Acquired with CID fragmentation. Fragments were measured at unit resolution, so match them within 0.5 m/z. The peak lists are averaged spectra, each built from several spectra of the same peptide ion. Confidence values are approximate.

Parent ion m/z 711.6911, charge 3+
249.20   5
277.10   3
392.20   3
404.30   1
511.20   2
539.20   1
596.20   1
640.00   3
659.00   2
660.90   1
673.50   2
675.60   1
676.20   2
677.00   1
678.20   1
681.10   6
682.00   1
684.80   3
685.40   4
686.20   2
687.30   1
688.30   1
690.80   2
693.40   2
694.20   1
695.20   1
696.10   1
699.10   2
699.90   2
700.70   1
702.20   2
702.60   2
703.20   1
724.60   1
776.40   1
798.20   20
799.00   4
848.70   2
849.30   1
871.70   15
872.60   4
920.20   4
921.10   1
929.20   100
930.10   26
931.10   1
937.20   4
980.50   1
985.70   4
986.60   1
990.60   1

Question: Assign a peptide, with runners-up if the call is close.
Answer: YLDFFSGIVTVGVGHC[Carbamidomethyl]HPK (0.99)

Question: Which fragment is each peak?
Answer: y_13++ = 681.10; y_15++ = 798.20; y_16++ = 871.70; y_17++ = 929.20; y_18++ = 985.70; b_2+ = 277.10; b_3+ = 392.20; b_13++ = 699.90; a_2+ = 249.20

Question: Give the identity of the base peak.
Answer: Identity of m/z 929.20: y_17++ - the last 17 residues (DFFSGIVTVGVGHCHPK), charge 2+.